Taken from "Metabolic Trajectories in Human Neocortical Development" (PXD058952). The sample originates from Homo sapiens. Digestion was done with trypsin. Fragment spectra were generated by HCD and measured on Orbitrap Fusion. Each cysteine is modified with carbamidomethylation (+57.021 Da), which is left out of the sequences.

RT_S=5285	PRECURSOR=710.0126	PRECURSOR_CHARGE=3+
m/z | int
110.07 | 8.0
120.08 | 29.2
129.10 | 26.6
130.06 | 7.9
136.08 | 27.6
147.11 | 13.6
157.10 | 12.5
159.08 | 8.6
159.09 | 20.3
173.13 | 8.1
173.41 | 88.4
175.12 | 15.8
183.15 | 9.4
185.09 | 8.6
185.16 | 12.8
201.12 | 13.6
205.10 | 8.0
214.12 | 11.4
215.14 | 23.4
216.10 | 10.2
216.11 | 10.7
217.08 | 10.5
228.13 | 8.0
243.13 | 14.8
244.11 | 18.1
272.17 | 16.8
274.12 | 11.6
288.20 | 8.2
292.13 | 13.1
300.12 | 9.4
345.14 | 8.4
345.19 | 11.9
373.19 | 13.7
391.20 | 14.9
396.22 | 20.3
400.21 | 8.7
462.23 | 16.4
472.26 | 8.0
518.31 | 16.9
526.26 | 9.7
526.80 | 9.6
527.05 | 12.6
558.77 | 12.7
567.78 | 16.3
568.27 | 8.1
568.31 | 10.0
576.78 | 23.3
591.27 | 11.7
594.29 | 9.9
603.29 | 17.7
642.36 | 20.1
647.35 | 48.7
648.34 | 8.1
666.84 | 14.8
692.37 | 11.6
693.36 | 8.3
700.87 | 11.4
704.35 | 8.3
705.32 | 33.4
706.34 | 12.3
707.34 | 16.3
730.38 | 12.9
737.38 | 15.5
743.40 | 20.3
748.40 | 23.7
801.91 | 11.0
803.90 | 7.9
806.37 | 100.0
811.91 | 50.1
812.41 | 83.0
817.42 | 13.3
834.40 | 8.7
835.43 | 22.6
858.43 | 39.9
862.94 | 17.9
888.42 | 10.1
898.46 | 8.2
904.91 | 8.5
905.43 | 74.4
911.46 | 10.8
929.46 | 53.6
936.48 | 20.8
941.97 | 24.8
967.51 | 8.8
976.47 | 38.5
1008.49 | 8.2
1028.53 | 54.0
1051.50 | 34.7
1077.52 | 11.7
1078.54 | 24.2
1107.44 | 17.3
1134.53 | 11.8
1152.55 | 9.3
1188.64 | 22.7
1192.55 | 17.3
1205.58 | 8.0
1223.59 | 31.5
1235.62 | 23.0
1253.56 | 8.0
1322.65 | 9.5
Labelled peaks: y1 +K = 147.11, y3 +WE = 462.23, y4 +E = 591.27, y5 +N = 705.32, y6 +T = 806.37, y7 +V = 905.43, y8 +A = 976.47, y9 +T = 1077.52, y10 +D = 1192.55, b4 = 518.31, b5 +E = 647.35, b6 +T = 748.40, b7 +S = 835.43, b8 +T = 936.48, b9 +D = 1051.50, b9^2 = 526.26, b10 +T = 1152.55, b10^2 = 576.78, b11 +A = 1223.59, b12 +V = 1322.65, y1-18 = 129.10, y7-17 = 888.42, b6-18 = 730.38, b7-18 = 817.42, b10-18 = 1134.53, b10-18^2 = 567.78, b10-17^2 = 568.27, b11-18 = 1205.58, b11-18^2 = 603.29, internal-TNE = 345.14, imm(F) = 120.08, imm(W) = 159.09
First choice: RTFLETSTDTAVTNEWEK
Confidence in the match: secure
Elemental formula: C92H142N24O34 | Monoisotopic mass: 2127.0120 Da | Error: +1.9 ppm | Explained intensity: 39% | Cleavages seen: 13 of 17 | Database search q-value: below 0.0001 | Source protein: Band 4.1-like protein 3 (EPB41L3, Q9Y2J2) | Position in protein: 740-757 | Taxon: Homo sapiens | Precursor neutral mass: 2127.016 Da
Another precursor seems to contribute: GFSVVADTPELQR (2+, m/z 709.87): y1 = 175.12, b2 = 205.10, b3 = 292.13, b4 = 391.20, y5 = 642.36, y6 = 743.40, y7 = 858.43, y8 = 929.46, y9 = 1028.53